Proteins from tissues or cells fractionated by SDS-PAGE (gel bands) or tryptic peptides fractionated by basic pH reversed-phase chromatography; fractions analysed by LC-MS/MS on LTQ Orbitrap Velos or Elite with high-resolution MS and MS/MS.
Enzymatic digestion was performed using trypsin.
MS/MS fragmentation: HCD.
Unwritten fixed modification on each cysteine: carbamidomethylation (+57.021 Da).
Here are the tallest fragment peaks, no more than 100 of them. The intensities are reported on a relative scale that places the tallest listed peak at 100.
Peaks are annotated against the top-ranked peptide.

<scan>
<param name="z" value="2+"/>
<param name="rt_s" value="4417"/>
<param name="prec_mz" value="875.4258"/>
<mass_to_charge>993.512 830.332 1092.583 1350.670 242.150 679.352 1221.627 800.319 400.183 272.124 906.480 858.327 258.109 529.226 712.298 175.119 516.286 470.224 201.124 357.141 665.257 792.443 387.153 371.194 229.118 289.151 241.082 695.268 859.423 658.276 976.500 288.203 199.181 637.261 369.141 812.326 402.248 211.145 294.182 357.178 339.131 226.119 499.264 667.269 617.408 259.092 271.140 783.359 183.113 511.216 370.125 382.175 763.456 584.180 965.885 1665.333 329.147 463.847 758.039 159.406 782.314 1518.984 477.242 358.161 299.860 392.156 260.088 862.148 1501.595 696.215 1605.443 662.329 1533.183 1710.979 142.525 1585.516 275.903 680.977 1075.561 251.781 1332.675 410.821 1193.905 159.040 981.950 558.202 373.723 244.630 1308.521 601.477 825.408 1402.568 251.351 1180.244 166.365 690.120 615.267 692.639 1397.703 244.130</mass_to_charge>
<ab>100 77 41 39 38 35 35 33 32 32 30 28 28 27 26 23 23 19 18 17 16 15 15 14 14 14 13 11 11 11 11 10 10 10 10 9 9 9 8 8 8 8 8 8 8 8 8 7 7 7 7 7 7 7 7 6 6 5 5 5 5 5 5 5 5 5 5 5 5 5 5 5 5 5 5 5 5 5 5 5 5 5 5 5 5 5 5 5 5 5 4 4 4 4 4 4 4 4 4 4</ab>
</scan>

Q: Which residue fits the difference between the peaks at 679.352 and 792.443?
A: Delta = 113.091; match: leucine or isoleucine (L/I) (residue mass 113.084).

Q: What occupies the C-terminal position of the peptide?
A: Arginine, i.e. R.

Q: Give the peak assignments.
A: y1 at 175.119 | y2 at 288.203 | y3 at 402.248 | y4 at 516.286 | y5 at 679.352 | y6 at 792.443 | y7 at 906.480 | y8 at 993.512 | y9 at 1092.583 | y10 at 1221.627 | y11 at 1350.670 | b1 at 159.040 | b2 at 272.124 | b3 at 400.183 | b4 at 529.226 | b5 at 658.276 | y4-17 at 499.264 | y5-17 at 662.329 | y9-17 at 1075.561 | b3-18 at 382.175 | b4-18 at 511.216 | a2 at 244.130 | int. EV-28 at 201.124 | int. EV at 229.118 | int. EE-18 at 241.082 | int. LQ at 242.150 | int. QE at 258.109 | int. EE at 259.092 | int. EEV at 358.161 | int. QEE-18 at 369.141 | int. LQE at 371.194 | int. QEE at 387.153 | int. YNN at 392.156

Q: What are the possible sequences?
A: (+43.01)-DLQEEVSNLYNNIR
How sure: 99%

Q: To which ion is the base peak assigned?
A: Ion: y8. m/z: 993.512. Corresponds to the last 8 residues (SNLYNNIR), charge 1+.

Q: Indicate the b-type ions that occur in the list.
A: b1, b2, b3, b4 and b5.

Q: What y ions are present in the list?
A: y1, y2, y3, y4, y5, y6, y7, y8, y9, y10 and y11.

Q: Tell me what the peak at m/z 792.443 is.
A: m/z 792.443 corresponds to y6, i.e. the last 6 residues (LYNNIR), charge 1+.